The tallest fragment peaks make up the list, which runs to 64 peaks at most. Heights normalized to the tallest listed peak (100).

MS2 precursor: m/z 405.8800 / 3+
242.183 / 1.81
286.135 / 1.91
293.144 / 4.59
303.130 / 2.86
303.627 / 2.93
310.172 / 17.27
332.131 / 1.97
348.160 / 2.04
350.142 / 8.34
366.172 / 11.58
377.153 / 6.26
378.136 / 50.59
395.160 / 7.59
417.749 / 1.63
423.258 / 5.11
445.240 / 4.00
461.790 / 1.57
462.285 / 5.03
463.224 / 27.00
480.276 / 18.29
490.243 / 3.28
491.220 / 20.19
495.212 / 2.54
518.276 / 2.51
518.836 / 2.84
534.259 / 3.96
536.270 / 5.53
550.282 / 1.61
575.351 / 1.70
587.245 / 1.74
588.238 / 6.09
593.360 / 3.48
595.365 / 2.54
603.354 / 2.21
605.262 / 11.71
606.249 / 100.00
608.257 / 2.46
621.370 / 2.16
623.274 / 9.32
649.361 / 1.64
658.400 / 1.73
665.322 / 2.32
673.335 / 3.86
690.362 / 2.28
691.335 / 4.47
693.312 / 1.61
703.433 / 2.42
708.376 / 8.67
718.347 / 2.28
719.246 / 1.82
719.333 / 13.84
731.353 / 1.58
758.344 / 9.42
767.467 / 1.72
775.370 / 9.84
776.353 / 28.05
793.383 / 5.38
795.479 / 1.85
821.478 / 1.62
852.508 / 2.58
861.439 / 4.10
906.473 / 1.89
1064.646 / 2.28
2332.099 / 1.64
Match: QEHIDLGIKY [almost certain, 99%]
PTMs: none | Intensity explained: 74% | Bonds covered: 6 of 9 | Source protein: Large ribosomal subunit protein uL5 (RPL11, P62913) | Protein positions: 110-119 | Taxon: Homo sapiens | Precursor neutral mass: 1214.618 Da | Residues the ladder does not order: Q1-H3, K9-Y10
Identified fragments:
310.172 y(2)
423.258 y(3)
480.276 y(4)
593.360 y(5)
708.376 y(6)
821.478 y(7)
395.160 b(3)
623.274 b(5)
793.383 b(7)
906.473 b(8)
293.144 y(2)-NH3
690.362 y(6)-H2O
691.335 y(6)-NH3
377.153 b(3)-H2O
378.136 b(3)-NH3
490.243 b(4)-H2O
491.220 b(4)-NH3
605.262 b(5)-H2O
606.249 b(5)-NH3
303.130 b(5)-H2O++
303.627 b(5)-NH3++
718.347 b(6)-H2O
719.333 b(6)-NH3
775.370 b(7)-H2O
776.353 b(7)-NH3
242.183 internal IK
286.135 internal DLG
366.172 internal HID
495.212 internal EHID

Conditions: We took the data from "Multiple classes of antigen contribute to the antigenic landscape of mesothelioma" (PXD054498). Material from Homo sapiens was analysed. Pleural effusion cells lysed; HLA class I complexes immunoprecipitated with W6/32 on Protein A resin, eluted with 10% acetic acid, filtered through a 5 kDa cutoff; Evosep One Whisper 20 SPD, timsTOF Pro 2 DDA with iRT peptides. The sample: material: pleural effusion cells; clinical group: epithelioid malignant pleural mesothelioma; extract: HLA class I peptides (W6/32 immunoprecipitation). Which protease was used? None; the peptides were measured undigested. What were the spectra measured on? Bruker Daltonics timsTOF series.